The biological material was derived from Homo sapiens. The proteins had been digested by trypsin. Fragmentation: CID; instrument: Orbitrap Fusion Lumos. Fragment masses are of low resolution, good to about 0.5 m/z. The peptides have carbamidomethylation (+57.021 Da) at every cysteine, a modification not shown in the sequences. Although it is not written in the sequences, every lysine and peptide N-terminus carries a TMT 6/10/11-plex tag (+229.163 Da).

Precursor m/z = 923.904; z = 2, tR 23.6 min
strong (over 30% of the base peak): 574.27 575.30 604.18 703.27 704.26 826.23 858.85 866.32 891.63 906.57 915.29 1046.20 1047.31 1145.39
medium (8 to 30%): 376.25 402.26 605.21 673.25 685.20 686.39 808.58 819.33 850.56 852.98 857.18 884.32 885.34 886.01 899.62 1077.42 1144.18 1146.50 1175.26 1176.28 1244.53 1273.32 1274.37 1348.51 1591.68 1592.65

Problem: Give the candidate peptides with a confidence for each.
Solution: GDSDS(ph)EEDEPTK
Confidence: good, 95%

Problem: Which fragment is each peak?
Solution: 376.25 -> y1, 402.26 -> b2, 574.27 -> y3, 604.18 -> b4, 673.25 -> b5-98, 685.20 -> y4-18, 703.27 -> y4, 915.29 -> precursor-18(2+), 1046.20 -> b8-98, 1144.18 -> b8, 1145.39 -> y8-98, 1146.50 -> y8-98 M+1, 1175.26 -> b9-98, 1273.32 -> b9

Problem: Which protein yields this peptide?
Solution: Proline-rich protein PRCC (PRCC, Q92733), residues 155 to 166.